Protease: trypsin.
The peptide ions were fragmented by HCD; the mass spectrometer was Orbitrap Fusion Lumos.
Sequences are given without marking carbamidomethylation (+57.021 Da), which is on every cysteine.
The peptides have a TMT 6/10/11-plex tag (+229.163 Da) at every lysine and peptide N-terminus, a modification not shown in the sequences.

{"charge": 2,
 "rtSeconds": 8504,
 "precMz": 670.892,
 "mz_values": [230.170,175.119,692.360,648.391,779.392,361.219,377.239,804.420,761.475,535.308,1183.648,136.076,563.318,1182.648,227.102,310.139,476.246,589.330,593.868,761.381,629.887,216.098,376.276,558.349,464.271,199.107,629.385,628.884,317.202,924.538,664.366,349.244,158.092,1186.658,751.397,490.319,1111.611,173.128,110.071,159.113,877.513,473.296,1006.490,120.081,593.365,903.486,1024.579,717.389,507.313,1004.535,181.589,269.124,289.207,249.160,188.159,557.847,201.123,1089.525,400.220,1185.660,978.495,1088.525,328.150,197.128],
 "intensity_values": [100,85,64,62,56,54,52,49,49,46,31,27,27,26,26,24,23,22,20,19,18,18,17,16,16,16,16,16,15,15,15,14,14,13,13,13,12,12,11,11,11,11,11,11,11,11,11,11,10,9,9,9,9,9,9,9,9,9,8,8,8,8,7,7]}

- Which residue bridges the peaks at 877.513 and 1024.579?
  The peaks are 147.066 apart, matching phenylalanine (F) with residue mass 147.068.

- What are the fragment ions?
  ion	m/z
y1 +R	175.119
y7	877.513
y8 +F	1024.579
b1 +S	317.202
b2 +F	464.271
b3 +A	535.308
b4 +I	648.391
b5 +L	761.475
b6 +Y	924.538
y1-NH3	158.092
y3-NH3	400.220
a1	289.207
a3	507.313
F immonium	120.081
Y immonium	136.076
tag ion	230.170

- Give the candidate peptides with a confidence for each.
  1) SFAILYLER	firm, 99%
Probable second peptide in the scan: FWESPETVSQLDSVR (3+, m/z 670.34): y3 361.219, y4 476.246, b2 563.318, y5 589.330, b3 692.360, y6 717.389, b4 779.392, y7 804.420, y8 903.486, y9 1004.535